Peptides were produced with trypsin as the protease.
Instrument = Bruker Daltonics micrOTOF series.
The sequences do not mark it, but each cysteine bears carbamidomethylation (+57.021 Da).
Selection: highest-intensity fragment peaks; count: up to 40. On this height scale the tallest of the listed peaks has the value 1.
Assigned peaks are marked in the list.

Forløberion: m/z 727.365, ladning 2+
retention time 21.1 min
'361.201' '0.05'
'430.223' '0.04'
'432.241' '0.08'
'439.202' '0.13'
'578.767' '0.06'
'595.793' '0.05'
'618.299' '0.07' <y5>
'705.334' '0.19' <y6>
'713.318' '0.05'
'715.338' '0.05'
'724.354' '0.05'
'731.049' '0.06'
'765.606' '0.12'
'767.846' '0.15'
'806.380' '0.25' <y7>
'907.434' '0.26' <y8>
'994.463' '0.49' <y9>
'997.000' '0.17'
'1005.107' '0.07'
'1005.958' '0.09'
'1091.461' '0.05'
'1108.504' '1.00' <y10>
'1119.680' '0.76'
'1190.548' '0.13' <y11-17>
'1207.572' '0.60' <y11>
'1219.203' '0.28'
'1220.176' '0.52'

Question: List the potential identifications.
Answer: VFVNSTTSWGMPK, very strong, 99%